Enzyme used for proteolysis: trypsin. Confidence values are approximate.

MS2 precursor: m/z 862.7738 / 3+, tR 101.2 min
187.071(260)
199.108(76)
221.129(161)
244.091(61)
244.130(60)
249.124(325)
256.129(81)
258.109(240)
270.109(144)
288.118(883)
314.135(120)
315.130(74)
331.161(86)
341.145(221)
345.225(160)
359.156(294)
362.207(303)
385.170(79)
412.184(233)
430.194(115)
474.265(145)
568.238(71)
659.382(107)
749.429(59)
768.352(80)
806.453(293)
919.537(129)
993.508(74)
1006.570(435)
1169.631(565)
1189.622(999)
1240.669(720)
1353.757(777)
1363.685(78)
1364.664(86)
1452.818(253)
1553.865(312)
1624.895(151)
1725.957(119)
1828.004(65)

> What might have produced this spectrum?
TADAAGDGTTTATVLAYSIFK[Carbamidomethyl]EGLR (0.85)

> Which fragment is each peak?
{"187.071": "AD internal", "244.091": "AGD internal", "258.109": "ADA internal", "270.109": "b3-H2O", "288.118": "b3", "315.130": "DAAG internal", "331.161": "a4", "341.145": "b4-H2O", "345.225": "y3", "359.156": "b4", "412.184": "b5-H2O", "430.194": "b5", "474.265": "y4", "659.382": "y5", "806.453": "y6", "919.537": "y7", "1006.570": "y8", "1169.631": "y9", "1240.669": "y10", "1353.757": "y11", "1452.818": "y12", "1553.865": "y13", "1624.895": "y14", "1725.957": "y15"}

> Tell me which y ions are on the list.
y3, y4, y5, y6, y7, y8, y9, y10, y11, y12, y13, y14 and y15.